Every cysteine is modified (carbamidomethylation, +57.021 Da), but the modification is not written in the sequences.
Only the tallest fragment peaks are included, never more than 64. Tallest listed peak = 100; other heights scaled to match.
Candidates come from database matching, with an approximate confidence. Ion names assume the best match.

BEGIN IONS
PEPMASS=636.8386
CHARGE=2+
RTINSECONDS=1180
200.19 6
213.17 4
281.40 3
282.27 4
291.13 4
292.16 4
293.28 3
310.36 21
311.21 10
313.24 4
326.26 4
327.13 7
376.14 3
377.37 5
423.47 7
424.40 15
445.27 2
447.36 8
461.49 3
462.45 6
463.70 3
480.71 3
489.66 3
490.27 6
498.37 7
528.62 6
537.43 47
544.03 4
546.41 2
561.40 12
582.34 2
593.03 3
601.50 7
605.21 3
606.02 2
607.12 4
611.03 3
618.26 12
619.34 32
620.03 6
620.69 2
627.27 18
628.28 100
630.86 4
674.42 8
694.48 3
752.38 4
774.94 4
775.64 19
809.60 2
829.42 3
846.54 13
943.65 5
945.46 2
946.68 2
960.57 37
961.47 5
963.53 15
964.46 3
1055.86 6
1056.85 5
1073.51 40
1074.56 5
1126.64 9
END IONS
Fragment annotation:
m/z 200.19: b2
m/z 292.16: y2-H2O
m/z 310.36: y2
m/z 313.24: b3
m/z 447.36: y3
m/z 498.37: b5
m/z 537.43: y9(2+)
m/z 561.40: y4
m/z 582.34: b6-NH3
m/z 601.50: y10(2+)
m/z 628.28: prec-H2O(2+)
m/z 674.42: y5
m/z 694.48: b7-H2O
m/z 775.64: y6
m/z 809.60: b8-NH3
m/z 829.42: y7-NH3
m/z 846.54: y7
m/z 960.57: y8
m/z 961.47: y8 iso1
m/z 963.53: b9
m/z 964.46: b9 iso1
m/z 1073.51: y9
m/z 1074.56: y9 iso1
m/z 1126.64: b10
Proposed peptide: AQINATLNHYK [confident, 99%]
PTMs: none; Elemental formula: C56H89N17O17; Calculated mass: 1271.6622 Da; Precursor error: +0.3 ppm; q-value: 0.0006; Observed mass: 1271.663 Da

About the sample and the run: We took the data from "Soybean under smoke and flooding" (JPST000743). The sample: organism: Glycine max. The digesting enzyme was trypsin. Instrument | LTQ Orbitrap. Low-resolution MS/MS; allow 0.5 m/z on fragment masses.